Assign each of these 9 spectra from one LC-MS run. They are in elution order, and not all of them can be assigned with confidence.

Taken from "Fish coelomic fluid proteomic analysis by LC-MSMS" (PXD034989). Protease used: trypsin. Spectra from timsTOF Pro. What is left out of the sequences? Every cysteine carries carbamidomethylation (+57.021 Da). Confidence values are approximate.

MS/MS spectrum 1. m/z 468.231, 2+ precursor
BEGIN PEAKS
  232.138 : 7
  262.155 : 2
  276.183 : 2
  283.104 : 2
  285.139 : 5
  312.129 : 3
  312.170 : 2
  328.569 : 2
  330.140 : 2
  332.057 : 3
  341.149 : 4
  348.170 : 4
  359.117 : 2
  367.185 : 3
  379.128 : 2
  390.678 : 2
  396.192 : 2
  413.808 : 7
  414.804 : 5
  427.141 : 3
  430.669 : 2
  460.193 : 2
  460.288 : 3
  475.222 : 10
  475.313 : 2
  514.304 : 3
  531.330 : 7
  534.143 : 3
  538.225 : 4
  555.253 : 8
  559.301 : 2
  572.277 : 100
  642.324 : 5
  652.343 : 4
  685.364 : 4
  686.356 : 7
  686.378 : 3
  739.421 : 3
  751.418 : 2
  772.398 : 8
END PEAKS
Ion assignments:
- 232.138: y2
- 475.222: y4
- 572.277: y5
- 685.364: y6
- 772.398: y7
- 330.140: y3-NH3
- 555.253: y5-NH3
Matches:
* YSLPQDGR (probable, 90%)
Bond coverage: 5 of 7
Measured neutral mass: 934.447 Da
Residues the ladder does not order: Q5-D6, G7-R8

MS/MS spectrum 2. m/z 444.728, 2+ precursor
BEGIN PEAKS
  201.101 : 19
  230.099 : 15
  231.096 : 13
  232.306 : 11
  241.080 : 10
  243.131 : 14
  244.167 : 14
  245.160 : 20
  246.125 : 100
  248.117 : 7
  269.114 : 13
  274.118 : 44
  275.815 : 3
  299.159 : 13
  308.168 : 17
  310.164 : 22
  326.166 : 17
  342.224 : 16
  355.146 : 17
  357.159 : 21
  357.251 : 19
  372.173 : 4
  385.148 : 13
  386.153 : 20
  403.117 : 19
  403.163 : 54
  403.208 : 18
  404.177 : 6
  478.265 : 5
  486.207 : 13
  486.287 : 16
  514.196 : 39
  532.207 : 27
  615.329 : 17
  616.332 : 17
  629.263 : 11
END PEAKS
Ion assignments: none
Matches: unassigned
Measured neutral mass: 887.441 Da

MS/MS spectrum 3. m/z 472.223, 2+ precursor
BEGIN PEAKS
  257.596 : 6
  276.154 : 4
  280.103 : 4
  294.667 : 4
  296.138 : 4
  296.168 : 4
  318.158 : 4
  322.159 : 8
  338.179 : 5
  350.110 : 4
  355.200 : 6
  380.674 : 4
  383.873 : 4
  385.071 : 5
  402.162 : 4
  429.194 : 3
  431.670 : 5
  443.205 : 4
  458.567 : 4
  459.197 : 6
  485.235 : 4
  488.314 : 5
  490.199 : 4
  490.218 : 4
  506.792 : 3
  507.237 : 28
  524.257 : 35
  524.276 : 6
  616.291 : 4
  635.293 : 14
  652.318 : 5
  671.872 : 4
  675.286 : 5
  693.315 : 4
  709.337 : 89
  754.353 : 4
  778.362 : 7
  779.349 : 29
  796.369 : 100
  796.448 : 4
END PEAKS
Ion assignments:
- 338.179: y2
- 524.257: y3
- 652.318: y4
- 709.337: y5
- 796.369: y6
- 507.237: y3-NH3
- 635.293: y4-NH3
- 778.362: y6-H2O
- 779.349: y6-NH3
- 459.197: internal-SGQW
Matches:
* FSGQWYR (probable, 95%)
Bond coverage: 5 of 6
Measured neutral mass: 942.431 Da
Residues the ladder does not order: Y6-R7

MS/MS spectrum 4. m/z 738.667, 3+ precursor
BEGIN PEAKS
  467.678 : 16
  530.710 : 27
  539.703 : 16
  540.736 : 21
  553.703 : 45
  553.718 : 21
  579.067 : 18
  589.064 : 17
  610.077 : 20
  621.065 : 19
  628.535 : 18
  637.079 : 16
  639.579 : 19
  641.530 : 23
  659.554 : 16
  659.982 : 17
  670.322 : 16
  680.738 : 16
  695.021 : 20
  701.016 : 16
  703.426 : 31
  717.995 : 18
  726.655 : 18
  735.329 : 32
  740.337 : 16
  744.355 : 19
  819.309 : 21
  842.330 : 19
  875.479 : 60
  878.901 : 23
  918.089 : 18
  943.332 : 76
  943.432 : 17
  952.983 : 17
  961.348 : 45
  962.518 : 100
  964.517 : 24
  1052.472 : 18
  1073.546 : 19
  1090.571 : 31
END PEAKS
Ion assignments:
- 703.426: y7
- 875.479: y9
- 962.518: y10
- 1090.571: y11
- 744.355: y14++
- 961.348: b8
- 842.330: b15++
- 1073.546: y11-NH3
- 943.332: b8-H2O
- 553.703: b9-H2O++
Matches:
* VDHCNTM[Oxidation]SYQSGDATILASK (probable, 90%)
Bond coverage: 7 of 19
Measured neutral mass: 2212.979 Da
Residues the ladder does not order: V1-T6, M7-S8, G12-D13, A14-T15, I16-K20

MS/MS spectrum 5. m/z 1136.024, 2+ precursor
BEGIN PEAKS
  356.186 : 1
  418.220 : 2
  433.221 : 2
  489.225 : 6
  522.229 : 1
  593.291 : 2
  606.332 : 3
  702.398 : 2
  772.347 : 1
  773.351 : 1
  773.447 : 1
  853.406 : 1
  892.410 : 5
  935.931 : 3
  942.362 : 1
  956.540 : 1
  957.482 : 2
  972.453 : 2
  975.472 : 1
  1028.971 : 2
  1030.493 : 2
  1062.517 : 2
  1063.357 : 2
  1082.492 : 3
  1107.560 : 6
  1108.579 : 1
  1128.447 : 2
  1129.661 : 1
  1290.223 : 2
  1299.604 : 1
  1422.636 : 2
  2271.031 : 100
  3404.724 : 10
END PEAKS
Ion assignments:
- 593.291: y6
- 1299.604: y13
- 489.225: b5
- 772.347: b8
- 972.453: b10
- 2271.031: parent
Matches:
* SQSVSPGETVSISCTASSSTGNK (possible, 60%)
Measured neutral mass: 2270.033 Da

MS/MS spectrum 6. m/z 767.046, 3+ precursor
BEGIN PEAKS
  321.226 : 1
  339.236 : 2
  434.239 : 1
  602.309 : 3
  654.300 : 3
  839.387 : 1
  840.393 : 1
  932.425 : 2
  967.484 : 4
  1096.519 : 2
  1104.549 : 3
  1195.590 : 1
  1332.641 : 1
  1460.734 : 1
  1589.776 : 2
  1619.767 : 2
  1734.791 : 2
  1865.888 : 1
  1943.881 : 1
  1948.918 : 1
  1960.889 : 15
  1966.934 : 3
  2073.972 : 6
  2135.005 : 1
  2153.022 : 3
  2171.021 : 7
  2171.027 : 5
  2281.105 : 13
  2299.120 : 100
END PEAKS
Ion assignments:
- 1096.519: y9
- 1195.590: y10
- 1332.641: y11
- 967.484: b8
- 1104.549: b9
- 602.309: b10++
- 1966.934: b16
- 1948.918: b16-H2O
- 2299.120: parent
Matches:
* DFLLDLYSHVKNYETQTGR (possible, 40%)
Measured neutral mass: 2298.116 Da

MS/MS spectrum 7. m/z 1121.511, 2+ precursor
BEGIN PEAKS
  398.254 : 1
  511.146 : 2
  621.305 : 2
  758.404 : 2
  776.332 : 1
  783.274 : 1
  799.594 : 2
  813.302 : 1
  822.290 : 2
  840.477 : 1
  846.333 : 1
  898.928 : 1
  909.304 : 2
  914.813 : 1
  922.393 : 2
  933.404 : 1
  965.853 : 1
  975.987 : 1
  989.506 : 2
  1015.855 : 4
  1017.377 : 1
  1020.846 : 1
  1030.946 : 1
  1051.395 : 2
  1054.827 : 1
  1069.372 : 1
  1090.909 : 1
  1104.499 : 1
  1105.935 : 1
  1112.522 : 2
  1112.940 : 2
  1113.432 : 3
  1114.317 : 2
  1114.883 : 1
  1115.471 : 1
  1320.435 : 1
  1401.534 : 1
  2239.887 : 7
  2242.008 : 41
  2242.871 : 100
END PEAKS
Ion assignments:
- 621.305: y5
- 758.404: b8
- 1112.522: parent-H2O++
- 2242.008: parent
Matches:
* SGVVLSQSMVCQSEESCQVK (possible, 60%)
Measured neutral mass: 2241.007 Da

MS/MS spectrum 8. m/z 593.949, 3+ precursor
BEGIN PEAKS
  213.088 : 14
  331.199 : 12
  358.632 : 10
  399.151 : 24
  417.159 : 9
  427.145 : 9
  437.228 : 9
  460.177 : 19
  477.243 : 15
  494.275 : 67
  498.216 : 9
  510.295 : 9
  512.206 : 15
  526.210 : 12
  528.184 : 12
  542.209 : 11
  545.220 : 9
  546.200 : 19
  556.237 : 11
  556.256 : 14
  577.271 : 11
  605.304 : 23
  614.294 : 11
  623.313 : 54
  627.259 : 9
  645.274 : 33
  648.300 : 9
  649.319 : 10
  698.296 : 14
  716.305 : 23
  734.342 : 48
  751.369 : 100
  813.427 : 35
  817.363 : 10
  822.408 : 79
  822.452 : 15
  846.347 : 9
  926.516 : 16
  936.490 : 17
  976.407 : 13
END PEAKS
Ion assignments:
- 494.275: y4
- 623.313: y5
- 751.369: y6
- 822.408: y7
- 645.274: b6
- 716.305: b7
- 477.243: y4-NH3
- 605.304: y5-H2O
- 734.342: y6-NH3
- 498.216: b5-H2O
- 627.259: b6-H2O
- 698.296: b7-H2O
- 417.159: internal-DATE
Matches:
* VDATEEAELAQEYGVR (probable, 90%)
Bond coverage: 6 of 15
Measured neutral mass: 1778.825 Da
Residues the ladder does not order: V1-E6, E8-L9, Y13-R16

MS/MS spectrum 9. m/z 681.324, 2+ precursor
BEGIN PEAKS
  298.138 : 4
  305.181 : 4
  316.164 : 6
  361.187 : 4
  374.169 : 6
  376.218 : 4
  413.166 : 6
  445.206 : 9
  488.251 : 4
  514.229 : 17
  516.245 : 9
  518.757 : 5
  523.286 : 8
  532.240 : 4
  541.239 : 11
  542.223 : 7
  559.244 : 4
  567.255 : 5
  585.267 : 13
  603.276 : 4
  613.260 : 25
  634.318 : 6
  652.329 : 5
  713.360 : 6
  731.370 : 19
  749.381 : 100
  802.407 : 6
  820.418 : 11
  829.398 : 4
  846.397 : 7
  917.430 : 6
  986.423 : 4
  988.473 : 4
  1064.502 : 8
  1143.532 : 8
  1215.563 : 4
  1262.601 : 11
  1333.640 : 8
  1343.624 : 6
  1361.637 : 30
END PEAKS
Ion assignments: none
Matches: unknown
Measured neutral mass: 1360.633 Da